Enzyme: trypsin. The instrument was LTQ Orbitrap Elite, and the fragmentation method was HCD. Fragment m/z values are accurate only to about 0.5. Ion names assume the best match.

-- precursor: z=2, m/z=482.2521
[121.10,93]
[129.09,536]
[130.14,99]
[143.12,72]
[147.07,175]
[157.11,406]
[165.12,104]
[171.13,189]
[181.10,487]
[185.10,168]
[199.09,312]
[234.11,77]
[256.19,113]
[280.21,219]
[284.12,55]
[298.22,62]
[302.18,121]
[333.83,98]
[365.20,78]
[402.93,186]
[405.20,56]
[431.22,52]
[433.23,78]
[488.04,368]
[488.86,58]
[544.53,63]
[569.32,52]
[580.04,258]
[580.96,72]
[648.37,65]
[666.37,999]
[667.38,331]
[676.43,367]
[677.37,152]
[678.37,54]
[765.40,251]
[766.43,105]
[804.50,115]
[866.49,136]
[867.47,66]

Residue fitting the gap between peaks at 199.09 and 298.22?
The spacing of 99.13 matches valine (V), whose residue mass is 99.07.

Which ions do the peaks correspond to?
147.07 (y1); 234.11 (y2); 365.20 (y3); 569.32 (y5); 666.37 (y6); 333.83 (y6²⁺); 765.40 (y7); 866.49 (y8); 199.09 (b2); 298.22 (b3); 129.09 (y1-H2O); 648.37 (y6-H2O); 181.10 (b2-H2O); 280.21 (b3-H2O); 171.13 (a2); 667.38 (y6 isotope); 766.43 (y7 isotope); 867.47 (y8 isotope)

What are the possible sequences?
* PTVPGFMSK (99%)

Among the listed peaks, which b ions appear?
b2 and b3.

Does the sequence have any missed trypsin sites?
None were missed.

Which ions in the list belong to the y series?
y1, y2, y3, y5, y6, y7 and y8.

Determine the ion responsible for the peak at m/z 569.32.
The ion y5 accounts for m/z 569.32: the last 5 residues (GFMSK), charge 1+.